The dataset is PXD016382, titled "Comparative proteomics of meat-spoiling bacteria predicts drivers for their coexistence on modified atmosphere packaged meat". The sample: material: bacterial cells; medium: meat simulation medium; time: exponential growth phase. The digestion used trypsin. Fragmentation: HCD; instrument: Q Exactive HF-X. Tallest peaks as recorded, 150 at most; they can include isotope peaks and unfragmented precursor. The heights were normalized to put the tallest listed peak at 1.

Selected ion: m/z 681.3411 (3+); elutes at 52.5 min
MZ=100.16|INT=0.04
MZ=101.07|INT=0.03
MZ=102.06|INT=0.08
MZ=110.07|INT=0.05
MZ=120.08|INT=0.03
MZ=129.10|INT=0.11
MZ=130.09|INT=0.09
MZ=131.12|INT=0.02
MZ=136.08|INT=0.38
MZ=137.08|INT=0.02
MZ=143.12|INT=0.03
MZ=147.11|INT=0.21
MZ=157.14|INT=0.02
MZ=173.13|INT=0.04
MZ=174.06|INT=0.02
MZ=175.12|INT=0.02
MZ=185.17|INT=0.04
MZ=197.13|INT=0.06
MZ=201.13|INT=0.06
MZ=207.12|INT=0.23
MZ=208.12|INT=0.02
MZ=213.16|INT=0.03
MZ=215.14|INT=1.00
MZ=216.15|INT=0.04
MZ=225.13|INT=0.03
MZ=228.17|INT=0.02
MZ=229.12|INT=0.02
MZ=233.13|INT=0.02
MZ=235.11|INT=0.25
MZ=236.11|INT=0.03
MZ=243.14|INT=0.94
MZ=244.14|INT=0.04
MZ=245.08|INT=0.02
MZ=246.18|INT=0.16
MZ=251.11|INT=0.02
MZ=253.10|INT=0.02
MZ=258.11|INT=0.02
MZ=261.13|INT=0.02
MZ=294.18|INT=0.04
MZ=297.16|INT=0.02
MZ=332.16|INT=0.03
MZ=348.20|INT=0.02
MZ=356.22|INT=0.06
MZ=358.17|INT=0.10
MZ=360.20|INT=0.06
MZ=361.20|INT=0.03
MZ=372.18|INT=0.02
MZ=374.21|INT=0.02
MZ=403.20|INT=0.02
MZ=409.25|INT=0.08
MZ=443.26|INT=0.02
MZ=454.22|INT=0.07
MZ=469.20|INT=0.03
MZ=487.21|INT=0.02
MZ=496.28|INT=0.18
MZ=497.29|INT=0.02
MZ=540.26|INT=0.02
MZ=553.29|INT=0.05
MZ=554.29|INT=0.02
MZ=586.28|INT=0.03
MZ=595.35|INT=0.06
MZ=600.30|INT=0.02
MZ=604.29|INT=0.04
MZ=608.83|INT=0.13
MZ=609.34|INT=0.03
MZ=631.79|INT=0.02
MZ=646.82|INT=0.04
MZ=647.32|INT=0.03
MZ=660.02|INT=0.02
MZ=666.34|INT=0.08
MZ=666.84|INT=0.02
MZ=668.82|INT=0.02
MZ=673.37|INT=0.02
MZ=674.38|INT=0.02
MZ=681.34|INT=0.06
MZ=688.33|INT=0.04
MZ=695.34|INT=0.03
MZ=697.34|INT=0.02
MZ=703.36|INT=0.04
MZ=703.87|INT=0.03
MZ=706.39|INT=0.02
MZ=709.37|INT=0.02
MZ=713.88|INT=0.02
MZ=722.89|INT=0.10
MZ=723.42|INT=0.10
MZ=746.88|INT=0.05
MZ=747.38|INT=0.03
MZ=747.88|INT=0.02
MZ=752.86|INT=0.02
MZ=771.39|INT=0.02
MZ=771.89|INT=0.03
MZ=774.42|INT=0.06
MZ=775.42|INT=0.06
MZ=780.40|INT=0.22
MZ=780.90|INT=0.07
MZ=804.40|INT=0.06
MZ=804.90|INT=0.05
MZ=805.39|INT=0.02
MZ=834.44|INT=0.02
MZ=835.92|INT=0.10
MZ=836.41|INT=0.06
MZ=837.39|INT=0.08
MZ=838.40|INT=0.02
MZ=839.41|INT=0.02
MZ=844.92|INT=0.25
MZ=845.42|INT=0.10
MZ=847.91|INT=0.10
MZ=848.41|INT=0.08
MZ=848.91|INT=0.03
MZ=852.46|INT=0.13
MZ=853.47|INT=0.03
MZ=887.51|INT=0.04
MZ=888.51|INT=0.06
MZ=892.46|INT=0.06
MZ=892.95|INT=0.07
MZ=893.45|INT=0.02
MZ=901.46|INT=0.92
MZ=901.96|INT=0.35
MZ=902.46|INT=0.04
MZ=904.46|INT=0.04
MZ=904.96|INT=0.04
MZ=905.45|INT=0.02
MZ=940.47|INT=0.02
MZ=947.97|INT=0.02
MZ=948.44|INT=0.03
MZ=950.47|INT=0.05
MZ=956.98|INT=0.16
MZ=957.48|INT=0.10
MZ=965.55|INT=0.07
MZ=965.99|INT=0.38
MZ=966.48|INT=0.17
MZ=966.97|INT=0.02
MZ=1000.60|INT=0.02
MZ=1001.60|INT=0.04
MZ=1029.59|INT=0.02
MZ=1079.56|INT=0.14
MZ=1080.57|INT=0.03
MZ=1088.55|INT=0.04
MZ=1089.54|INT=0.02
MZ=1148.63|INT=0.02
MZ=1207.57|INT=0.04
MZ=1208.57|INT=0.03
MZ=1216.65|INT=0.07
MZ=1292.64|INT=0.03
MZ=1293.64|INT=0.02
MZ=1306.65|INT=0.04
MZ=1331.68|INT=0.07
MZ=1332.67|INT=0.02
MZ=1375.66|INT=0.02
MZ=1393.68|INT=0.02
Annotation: y1 +K 147.11 | y2 +F 294.18 | y3 +C(+57.02) 454.22 | y4 +V 553.29 | y10 1088.55 | y12 +GF 1292.64 | y12 2+ 646.82 | y13 2+ +L 703.36 | y14 2+ +S 746.88 | y15 2+ +N(+0.98) 804.40 | y16 2+ +S 847.91 | y17 2+ +L 904.46 | b2 +YA 235.11 | b3 +L 348.20 | y1-H2O 129.10 | y1-NH3 130.09 | a2 207.12 | precursor 3+ 681.34 | imm. H 110.07 | imm. F 120.08 | imm. Y 136.08 | imm. Y M+1 137.08 | a2 M+1 208.12 | b2 M+1 236.11 | y4 M+1 554.29 | y12 2+ M+1 647.32 | y13 2+ M+1 703.87 | y14 2+ M+1 747.38 | y14 2+ M+2 747.88 | y15 2+ M+1 804.90 | y15 2+ M+2 805.39 | y16 2+ M+1 848.41 | y16 2+ M+2 848.91 | y17 2+ M+1 904.96 | y12 M+1 1293.64
Candidate sequences: {"YALSN(+0.98)SLGFGGHNAVVC(+57.02)FK": "99%"}
Modified residues: deamidation on N5 and carbamidomethylation on C17
Molecular formula: C92H136N24O27S
Calculated monoisotopic mass: 2040.9727 Da
Mass error: +14.1 ppm
Explained intensity: 21%
Backbone bonds with an ion: 11 of 18
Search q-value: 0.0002
Observed mass: 2041.001 Da